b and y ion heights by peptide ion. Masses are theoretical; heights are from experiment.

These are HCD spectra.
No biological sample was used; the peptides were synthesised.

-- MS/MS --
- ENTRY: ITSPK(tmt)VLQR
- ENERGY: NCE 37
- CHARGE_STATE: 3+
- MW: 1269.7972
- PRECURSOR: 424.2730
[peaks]
(175.119, 5000) [y1]
(215.139, 800) [b2]
(303.178, 1100) [y2]
(416.262, 2099) [y3]
(436.798, 1800) [y5++]
(484.821, 300) [b7++]
(485.324, 8398) [y6++]
(515.330, 2600) [y4]
(528.840, 9999) [y7++]
(579.364, 7900) [y8++]
(855.550, 600) [b6]
(872.588, 300) [y5]
(969.641, 500) [y6]

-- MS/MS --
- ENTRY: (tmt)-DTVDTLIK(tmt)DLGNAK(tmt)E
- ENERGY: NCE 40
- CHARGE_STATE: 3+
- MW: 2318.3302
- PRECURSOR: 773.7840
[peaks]
(148.060, 300) [y1]
(345.197, 6601) [b1]
(446.245, 4099) [b2]
(505.318, 2800) [y2]
(545.313, 2099) [b3]
(576.355, 2300) [y3]
(660.340, 9999) [b4]
(666.898, 2099) [y8++]
(672.911, 1600) [b8++]
(690.398, 1400) [y4]
(723.440, 900) [y9++]
(730.424, 8398) [b9++]
(747.420, 3701) [y5]
(761.388, 3401) [b5]
(779.982, 800) [y10++]
(786.966, 600) [b10++]
(815.477, 500) [b11++]
(830.506, 3000) [y11++]
(860.504, 5097) [y6]
(872.498, 1999) [b12++]
(874.472, 3601) [b6]
(888.019, 800) [y12++]
(908.017, 400) [b13++]
(937.554, 500) [y13++]
(975.531, 2400) [y7]
(987.556, 2199) [b7]
(988.077, 400) [y14++]

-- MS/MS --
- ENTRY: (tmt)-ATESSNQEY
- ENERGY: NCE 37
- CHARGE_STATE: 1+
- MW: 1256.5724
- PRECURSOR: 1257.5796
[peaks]
(182.081, 700) [y1]
(301.207, 8700) [b1]
(402.255, 5898) [b2]
(531.298, 9999) [b3]
(618.330, 6201) [b4]
(705.362, 3701) [b5]
(819.405, 5400) [b6]
(947.463, 2900) [b7]
(1076.506, 900) [b8]

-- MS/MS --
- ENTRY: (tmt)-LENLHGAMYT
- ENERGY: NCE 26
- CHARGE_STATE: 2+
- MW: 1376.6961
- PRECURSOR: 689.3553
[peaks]
(283.129, 500) [y2]
(343.254, 100) [b1]
(414.169, 100) [y3]
(418.745, 1500) [b5++]
(447.256, 4099) [b6++]
(472.297, 200) [b2]
(482.774, 9999) [b7++]
(548.295, 6298) [b8++]
(586.340, 500) [b3]
(629.826, 2400) [b9++]
(679.287, 300) [y6]
(699.424, 1600) [b4]
(836.483, 1100) [b5]
(893.504, 300) [b6]
(964.541, 300) [b7]
(1095.582, 100) [b8]

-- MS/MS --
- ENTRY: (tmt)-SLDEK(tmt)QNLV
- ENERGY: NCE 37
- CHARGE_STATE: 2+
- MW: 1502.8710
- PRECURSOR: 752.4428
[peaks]
(231.170, 400) [y2]
(317.202, 2700) [b1]
(430.286, 1300) [b2]
(516.310, 1999) [b5++]
(545.313, 6899) [b3]
(580.340, 3000) [b6++]
(637.361, 9999) [b7++]
(674.356, 1899) [b4]
(693.903, 4099) [b8++]
(830.530, 1100) [y5]
(959.572, 1999) [y6]
(1031.614, 200) [b5]
(1074.599, 900) [y7]
(1159.672, 200) [b6]
(1187.683, 700) [y8]

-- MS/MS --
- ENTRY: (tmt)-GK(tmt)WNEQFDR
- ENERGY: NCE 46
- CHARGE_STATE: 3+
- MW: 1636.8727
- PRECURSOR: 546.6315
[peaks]
(175.119, 9999) [y1]
(287.192, 900) [b1]
(290.146, 800) [y2]
(322.728, 1300) [b2++]
(415.768, 800) [b3++]
(437.214, 700) [y3]
(472.790, 3000) [b4++]
(537.311, 1800) [b5++]
(565.273, 1600) [y4]
(601.340, 600) [b6++]
(694.315, 700) [y5]
(732.388, 300) [b8++]
(808.358, 700) [y6]
(944.572, 100) [b4]
(994.438, 600) [y7]

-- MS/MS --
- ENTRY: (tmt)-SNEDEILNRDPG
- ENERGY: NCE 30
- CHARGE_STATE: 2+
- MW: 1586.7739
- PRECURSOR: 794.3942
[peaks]
(173.092, 600) [y2]
(288.119, 200) [y3]
(317.202, 400) [b1]
(431.245, 200) [b2]
(444.220, 200) [y4]
(558.263, 200) [y5]
(560.288, 400) [b3]
(650.838, 1200) [b9++]
(671.347, 300) [y6]
(675.315, 2099) [b4]
(708.352, 9999) [b10++]
(756.878, 200) [b11++]
(784.431, 500) [y7]
(804.357, 1000) [b5]
(913.474, 1600) [y8]
(917.441, 900) [b6]
(1028.501, 400) [y9]
(1030.525, 700) [b7]
(1144.568, 300) [b8]
(1157.543, 100) [y10]
(1271.586, 300) [y11]

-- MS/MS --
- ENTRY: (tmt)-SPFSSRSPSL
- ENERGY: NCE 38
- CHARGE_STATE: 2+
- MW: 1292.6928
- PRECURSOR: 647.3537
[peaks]
(132.102, 100) [y1]
(219.134, 600) [y2]
(316.187, 1999) [y3]
(317.202, 5400) [b1]
(403.219, 600) [y4]
(446.248, 2600) [b6++]
(489.256, 200) [y9++]
(489.764, 1100) [b7++]
(559.320, 100) [y5]
(561.323, 900) [b3]
(581.806, 800) [b9++]
(646.352, 300) [y6]
(648.355, 9999) [b4]
(733.384, 500) [y7]
(735.387, 400) [b5]
(880.452, 300) [y8]
(977.505, 2700) [y9]
(978.521, 1899) [b7]

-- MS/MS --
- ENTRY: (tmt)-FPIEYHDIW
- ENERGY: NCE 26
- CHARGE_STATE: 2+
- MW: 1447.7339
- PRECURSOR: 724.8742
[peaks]
(205.097, 200) [y1]
(318.181, 100) [y2]
(377.239, 400) [b1]
(508.774, 800) [b6++]
(566.287, 9999) [b7++]
(570.267, 300) [y4]
(587.375, 200) [b3]
(622.829, 4099) [b8++]
(716.418, 1200) [b4]
(733.330, 200) [y5]
(879.481, 1400) [b5]
(1016.540, 300) [b6]
(1072.510, 200) [y8]
(1131.567, 200) [b7]

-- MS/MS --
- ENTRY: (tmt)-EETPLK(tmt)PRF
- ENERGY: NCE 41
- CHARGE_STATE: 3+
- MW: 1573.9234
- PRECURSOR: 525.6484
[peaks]
(166.086, 400) [y1]
(322.187, 200) [y2]
(359.213, 3798) [b1]
(388.753, 400) [y4++]
(419.240, 3401) [y3]
(488.255, 7402) [b2]
(493.821, 3300) [y6++]
(544.345, 2400) [y7++]
(578.853, 9999) [b6++]
(589.303, 9901) [b3]
(608.866, 1899) [y8++]
(776.498, 800) [y4]
(799.440, 2400) [b5]
(889.582, 600) [y5]
(986.635, 3701) [y6]
(1087.682, 600) [y7]
(1216.725, 900) [y8]

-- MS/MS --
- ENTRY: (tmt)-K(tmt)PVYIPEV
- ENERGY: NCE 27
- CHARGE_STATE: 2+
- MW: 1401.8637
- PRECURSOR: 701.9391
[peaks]
(247.129, 100) [y2]
(344.182, 5898) [y3]
(457.266, 300) [y4]
(473.810, 1700) [b4++]
(530.352, 9999) [b5++]
(578.878, 300) [b6++]
(587.428, 800) [b1]
(643.400, 2800) [b7++]
(783.549, 200) [b3]
(816.450, 200) [y7]
(946.613, 800) [b4]
(1059.697, 4099) [b5]

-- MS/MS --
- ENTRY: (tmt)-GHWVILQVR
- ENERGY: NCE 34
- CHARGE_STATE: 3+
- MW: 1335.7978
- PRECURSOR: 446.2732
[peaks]
(175.119, 1000) [y1]
(212.629, 500) [b2++]
(274.187, 300) [y2]
(287.192, 800) [b1]
(305.669, 4899) [b3++]
(355.203, 1600) [b4++]
(402.246, 1300) [y3]
(411.745, 400) [b5++]
(424.251, 9999) [b2]
(515.330, 3798) [y4]
(610.330, 1300) [b3]
(628.414, 6498) [y5]
(709.398, 600) [b4]
(727.482, 2199) [y6]
(913.562, 200) [y7]

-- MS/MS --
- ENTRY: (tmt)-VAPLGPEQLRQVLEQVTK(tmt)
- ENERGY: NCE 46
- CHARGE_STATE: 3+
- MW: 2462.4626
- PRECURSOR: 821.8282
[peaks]
(329.239, 9999) [b1]
(376.276, 3100) [y1]
(400.276, 6401) [b2]
(477.323, 3100) [y2]
(497.328, 700) [b3]
(576.392, 1100) [y3]
(610.413, 1899) [b4]
(645.890, 200) [b10++]
(665.406, 100) [y9++]
(667.434, 2600) [b5]
(704.450, 600) [y4]
(785.978, 100) [y11++]
(833.493, 600) [y5]
(880.517, 300) [b14++]
(893.529, 600) [b7]
(927.536, 200) [y14++]
(944.546, 200) [b15++]
(946.577, 700) [y6]
(1021.588, 400) [b8]
(1032.604, 200) [y16++]
(1045.646, 200) [y7]
(1134.672, 100) [b9]
(1173.704, 200) [y8]